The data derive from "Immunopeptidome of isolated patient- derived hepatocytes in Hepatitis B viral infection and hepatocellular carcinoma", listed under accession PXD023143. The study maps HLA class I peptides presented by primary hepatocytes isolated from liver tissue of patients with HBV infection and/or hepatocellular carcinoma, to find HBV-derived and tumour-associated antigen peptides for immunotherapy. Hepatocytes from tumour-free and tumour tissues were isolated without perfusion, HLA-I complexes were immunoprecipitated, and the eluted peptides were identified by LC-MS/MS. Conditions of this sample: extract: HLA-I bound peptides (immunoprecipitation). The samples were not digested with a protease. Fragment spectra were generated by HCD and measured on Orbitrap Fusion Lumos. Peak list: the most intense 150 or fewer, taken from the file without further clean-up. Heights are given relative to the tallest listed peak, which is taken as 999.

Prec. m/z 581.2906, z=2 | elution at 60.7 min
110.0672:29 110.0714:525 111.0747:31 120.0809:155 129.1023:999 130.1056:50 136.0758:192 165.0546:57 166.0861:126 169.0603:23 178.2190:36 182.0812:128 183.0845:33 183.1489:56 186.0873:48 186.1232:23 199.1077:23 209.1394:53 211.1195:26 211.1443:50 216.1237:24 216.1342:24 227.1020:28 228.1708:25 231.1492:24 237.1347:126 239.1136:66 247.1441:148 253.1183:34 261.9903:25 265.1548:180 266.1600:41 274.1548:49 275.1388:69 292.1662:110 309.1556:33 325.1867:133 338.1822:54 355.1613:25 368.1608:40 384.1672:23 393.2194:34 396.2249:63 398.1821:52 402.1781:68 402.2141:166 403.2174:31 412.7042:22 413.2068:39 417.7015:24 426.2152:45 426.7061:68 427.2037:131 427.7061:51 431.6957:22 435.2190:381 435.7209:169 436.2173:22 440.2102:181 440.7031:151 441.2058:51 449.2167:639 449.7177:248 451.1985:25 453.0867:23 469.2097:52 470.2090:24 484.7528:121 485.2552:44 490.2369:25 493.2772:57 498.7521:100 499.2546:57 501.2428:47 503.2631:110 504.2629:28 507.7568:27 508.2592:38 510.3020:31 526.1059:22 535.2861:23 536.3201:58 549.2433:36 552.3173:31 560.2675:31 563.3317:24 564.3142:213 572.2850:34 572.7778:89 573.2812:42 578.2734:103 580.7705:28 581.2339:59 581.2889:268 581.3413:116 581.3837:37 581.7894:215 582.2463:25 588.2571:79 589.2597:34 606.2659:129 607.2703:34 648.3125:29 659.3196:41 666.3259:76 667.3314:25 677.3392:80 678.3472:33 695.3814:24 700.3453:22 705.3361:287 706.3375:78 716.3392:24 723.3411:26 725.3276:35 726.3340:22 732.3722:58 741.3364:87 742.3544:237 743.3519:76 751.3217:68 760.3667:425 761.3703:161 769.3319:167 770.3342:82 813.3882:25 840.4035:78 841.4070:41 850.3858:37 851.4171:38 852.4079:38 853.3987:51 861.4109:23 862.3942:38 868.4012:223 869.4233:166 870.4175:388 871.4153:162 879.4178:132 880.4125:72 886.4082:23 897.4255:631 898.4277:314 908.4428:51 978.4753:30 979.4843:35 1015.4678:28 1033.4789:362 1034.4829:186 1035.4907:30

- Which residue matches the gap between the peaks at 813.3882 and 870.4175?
  gap=57.0293; residue=glycine (G); residue mass=57.0215

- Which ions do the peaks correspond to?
  y1 166.09, y2 265.15, y3 402.21, y4 503.26, y5 666.33, y6 813.39, y7 870.42, y8 1033.48, b2 292.17, b5 659.32, b6 760.37, b7 897.43, b7++ 449.22, b8++ 498.75, y2-H2O 247.14, y4-H2O 485.26, y5-H2O 648.31, y7-H2O 852.41, y7-H2O++ 426.71, y8-H2O 1015.47, b2-H2O 274.15, b2-NH3 275.14, b6-H2O 742.35, b7-H2O 879.42, b7-H2O++ 440.21, b7-NH3++ 440.70, b8-H2O 978.48, b8-NH3++ 490.24, a6 732.37, p-H2O++ 572.29, p-NH3++ 572.78, p++ 581.29, int(HV-CO) 209.14, int(TH-CO) 211.12, int(HV) 237.13, int(TH) 239.11, int(THV) 338.18, int(YGF) 368.16, int(YTH-H2O) 384.17, int(YTH) 402.18, int(GFYT) 469.21, int(YTHV) 501.24, int(FYTH) 549.24, Imm-H 110.07, Imm-F 120.08, Imm-Y 136.08, Imm-H 13C 111.07, y2 13C 266.16, y3 13C 403.22, b7-NH3++ 13C 441.21, b7++ 13C 449.72, int(GFYT) 13C 470.21, b8++ 13C 499.25, y4 13C 504.26, p-NH3++ 13C 573.28, p++ 13C 581.79, y5 13C 667.33, b6-H2O 13C 743.35, b6 13C 761.37, y7 13C 871.42, b7 13C 898.43, b8-H2O 13C 979.48, y8 13C 1034.48, y8 13C2 1035.49

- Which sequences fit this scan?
  KYGFYTHVF (confidence 99%)

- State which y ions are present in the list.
  y1, y2, y3, y4, y5, y6, y7 and y8.

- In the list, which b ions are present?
  b2, b5, b6, b7 and b8.

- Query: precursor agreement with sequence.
  That is an error of +1.0 ppm, since the calculated m/z is 581.2900.